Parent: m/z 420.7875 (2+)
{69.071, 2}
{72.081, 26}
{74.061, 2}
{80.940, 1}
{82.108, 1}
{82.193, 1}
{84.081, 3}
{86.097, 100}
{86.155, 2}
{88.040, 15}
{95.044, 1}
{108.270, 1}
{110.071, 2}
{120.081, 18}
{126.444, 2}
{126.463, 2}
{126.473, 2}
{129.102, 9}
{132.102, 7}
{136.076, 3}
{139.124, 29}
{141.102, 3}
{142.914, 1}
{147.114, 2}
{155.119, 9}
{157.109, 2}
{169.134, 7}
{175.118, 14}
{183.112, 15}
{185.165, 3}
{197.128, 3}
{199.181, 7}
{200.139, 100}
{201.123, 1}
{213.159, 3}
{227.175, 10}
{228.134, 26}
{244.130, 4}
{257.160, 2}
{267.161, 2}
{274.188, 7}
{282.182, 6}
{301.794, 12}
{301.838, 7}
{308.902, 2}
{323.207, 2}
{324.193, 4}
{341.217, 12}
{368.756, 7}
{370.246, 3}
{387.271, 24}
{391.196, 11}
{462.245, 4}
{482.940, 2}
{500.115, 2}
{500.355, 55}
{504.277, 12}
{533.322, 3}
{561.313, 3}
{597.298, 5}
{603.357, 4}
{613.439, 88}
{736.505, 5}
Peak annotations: 86.097 is Imm-L/I | 200.139 is a2+ | 613.439 is y5+ | 500.355 is y4+ | 228.134 is b2+ | 72.081 is Imm-V | 387.271 is y3+ | 175.118 is y1+ | 341.217 is b3+ | 227.175 is internal LL | 199.181 is internal LL-CO | 274.188 is y2+ | 324.193 is b3-NH3+ | 370.246 is y3-NH3+ | 213.159 is internal LV | 185.165 is internal LV-CO | 257.160 is y2-NH3+ | 323.207 is b3-H2O+ | 157.109 is y1-H2O+
Interpretation: NLLILVR (99%)
Mods: none | Calculated monoisotopic mass: 839.5593 Da | Intensity explained: 67% | Cleavages seen: 5 of 6 | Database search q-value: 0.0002 | Neutral mass: 839.560 Da | Residues the ladder does not order: N1-L2

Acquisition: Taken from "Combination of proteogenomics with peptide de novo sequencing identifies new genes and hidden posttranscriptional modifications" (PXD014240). The sample was taken from Sordaria macrospora. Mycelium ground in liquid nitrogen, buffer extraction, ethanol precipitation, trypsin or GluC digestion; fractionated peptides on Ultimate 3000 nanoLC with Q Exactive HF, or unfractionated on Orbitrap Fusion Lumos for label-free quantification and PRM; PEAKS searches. The sample: strain: R19027 (wild type); genotype: wild type; genome: PRJNA391581; material: mycelium; time: 7 days; medium: BMM liquid medium; method: trypsin digestion, pH 8. Digestion enzyme: trypsin.